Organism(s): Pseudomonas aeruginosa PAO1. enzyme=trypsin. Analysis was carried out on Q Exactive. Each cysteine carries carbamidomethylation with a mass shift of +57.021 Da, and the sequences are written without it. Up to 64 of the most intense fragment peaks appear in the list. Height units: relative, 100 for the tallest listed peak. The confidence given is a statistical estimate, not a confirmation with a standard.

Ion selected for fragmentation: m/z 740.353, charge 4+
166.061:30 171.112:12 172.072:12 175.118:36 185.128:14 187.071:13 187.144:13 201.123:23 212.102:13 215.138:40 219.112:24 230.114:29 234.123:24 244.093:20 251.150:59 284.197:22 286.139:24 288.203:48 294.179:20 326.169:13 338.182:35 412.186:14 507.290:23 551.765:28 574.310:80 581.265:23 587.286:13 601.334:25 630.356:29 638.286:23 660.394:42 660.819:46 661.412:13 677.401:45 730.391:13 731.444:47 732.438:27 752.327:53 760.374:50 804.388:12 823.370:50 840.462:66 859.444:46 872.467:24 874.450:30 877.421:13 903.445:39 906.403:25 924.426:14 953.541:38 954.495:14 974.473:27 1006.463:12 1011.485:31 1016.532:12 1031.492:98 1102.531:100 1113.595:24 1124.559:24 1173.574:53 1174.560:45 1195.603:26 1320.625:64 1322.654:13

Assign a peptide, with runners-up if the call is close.
IHGGSEGNATQTSIEGVFAAGDVADHVYR
Estimated confidence: 0.99

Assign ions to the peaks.
175.118: y1 +R; 338.182: y2 +Y; 574.310: y4 +HV; 760.374: y6 +AD; 859.444: y7 +V; 974.473: y8 +D; 1031.492: y9 +G; 1102.531: y10 +A; 551.765: y10^2; 1173.574: y11 +A; 587.286: y11^2; 1320.625: y12 +F; 660.819: y12^2; 903.445: y17^2; 251.150: b2 +IH; 581.265: b6; 638.286: b7 +G; 752.327: b8 +N; 823.370: b9 +A; 412.186: b9^2; 924.426: b10 +T; 906.403: b10-18; 171.112: internal-VA; 172.072: internal-GN; 187.071: internal-EG; 201.123: internal-SI; 212.102: internal-TQ-18; 219.112: internal-FA; 230.114: internal-TQ; 244.093: internal-AGD; 286.139: internal-EGV

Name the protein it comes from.
Thioredoxin reductase (trxB1, Q9I0M2), residues 265 to 293.

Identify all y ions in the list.
y1, y2, y4, y6, y7, y8, y9, y10, y11, y12 and y17.

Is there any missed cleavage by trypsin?
No missed cleavages.

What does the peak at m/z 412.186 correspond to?
For m/z 412.186, the assignment is b9^2: the first 9 residues (IHGGSEGNA), charge 2+.